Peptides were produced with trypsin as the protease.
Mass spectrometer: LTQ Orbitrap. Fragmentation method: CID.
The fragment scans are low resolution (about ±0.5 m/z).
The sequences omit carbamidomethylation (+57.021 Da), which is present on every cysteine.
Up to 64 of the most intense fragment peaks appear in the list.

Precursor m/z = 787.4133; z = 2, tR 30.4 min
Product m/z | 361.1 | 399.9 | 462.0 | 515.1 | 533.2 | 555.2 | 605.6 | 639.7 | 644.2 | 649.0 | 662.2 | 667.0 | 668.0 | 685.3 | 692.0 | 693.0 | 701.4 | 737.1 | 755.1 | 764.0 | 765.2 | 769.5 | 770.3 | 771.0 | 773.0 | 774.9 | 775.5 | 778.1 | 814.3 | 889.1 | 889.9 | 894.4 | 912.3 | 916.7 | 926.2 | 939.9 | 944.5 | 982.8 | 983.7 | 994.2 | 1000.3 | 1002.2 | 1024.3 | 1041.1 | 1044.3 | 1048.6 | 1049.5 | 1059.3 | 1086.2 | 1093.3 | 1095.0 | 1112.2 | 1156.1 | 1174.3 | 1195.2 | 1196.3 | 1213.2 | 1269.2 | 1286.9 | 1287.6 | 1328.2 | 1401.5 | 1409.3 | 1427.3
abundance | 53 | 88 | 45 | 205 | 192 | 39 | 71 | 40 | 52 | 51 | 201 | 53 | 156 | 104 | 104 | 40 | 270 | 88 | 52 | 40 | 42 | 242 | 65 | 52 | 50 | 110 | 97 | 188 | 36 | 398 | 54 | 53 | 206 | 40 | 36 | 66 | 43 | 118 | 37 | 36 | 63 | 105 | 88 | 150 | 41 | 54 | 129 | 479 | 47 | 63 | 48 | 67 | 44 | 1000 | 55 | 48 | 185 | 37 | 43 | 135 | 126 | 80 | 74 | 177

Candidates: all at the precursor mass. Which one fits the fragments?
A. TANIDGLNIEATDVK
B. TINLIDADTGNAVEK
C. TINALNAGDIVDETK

A = TANIDGLNIEATDVK. Totals of matched b and y ions: 23 for A, 3 for B and 6 for C.

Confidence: 99%
Identified fragments:
| m/z | ion |
|---|---|
| 361.1 | y3 |
| 399.9 | b4 |
| 462.0 | y4 |
| 515.1 | b5 |
| 533.2 | y5 |
| 555.2 | b6-NH3 |
| 662.2 | y6 |
| 667.0 | b7-H2O |
| 668.0 | b7-NH3 |
| 685.3 | b7 |
| 701.4 | y13++ |
| 737.1 | y14++ |
| 778.1 | parent-H2O++ |
| 889.1 | y8 |
| 889.9 | y8 M+1 |
| 912.3 | b9 |
| 1002.2 | y9 |
| 1024.3 | b10-NH3 |
| 1041.1 | b10 |
| 1059.3 | y10 |
| 1112.2 | b11 |
| 1174.3 | y11 |
| 1195.2 | b12-H2O |
| 1213.2 | b12 |
| 1287.6 | y12 |
| 1328.2 | b13 |
| 1401.5 | y13 |
| 1409.3 | b14-H2O |
| 1427.3 | b14 |